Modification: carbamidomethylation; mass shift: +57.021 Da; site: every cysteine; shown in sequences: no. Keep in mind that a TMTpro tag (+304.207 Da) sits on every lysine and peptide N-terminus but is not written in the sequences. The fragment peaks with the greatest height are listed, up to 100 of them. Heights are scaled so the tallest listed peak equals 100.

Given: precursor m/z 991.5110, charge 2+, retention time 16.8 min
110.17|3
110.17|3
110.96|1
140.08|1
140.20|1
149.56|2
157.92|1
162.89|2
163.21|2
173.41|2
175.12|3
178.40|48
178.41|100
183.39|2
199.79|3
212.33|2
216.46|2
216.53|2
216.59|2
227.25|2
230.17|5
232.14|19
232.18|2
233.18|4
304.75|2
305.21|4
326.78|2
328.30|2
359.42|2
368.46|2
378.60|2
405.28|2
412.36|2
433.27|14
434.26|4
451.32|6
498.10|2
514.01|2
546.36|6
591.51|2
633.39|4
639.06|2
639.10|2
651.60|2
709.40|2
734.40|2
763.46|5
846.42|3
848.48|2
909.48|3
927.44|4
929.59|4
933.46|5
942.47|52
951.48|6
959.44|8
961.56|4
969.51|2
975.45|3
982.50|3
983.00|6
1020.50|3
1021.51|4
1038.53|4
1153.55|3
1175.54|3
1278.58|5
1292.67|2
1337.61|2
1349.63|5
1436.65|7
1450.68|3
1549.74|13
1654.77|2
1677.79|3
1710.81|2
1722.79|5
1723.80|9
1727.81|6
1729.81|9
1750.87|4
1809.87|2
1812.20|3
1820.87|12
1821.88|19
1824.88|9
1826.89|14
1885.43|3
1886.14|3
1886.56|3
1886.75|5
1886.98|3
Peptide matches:
- QLSAGSNTSAALTEDGR (prob. 98%)
Formula: C74[13C]7H137N23[15N]2O32; Theoretical neutral mass: 1981.0037 Da; Precursor mass error: +1.9 ppm; Bond coverage: 9 of 16; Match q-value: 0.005; Protein: X-linked retinitis pigmentosa GTPase regulator (RPGR, Q92834); Position in protein: 144-160; Observed mass: 1981.007 Da; Order taken from the database: G5-S6, T8-A11, L12-D15
Peak annotations: {"175.12": "y(1)", "232.14": "y(2)", "1020.50": "y(10)", "1278.58": "y(13)", "1349.63": "y(14)", "1436.65": "y(15)", "1549.74": "y(16)", "433.27": "b(1)", "546.36": "b(2)", "633.39": "b(3)", "848.48": "b(6)", "1292.67": "b(11)", "1750.87": "b(15)", "405.28": "a(1)", "982.50": "prec-H2O^2", "983.00": "prec-NH3^2", "305.21": "cleaved tag"}

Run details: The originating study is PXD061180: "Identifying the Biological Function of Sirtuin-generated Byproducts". organism=Homo sapiens. enzyme=trypsin. Acquisition details: instrument Orbitrap Fusion Lumos, fragmentation HCD.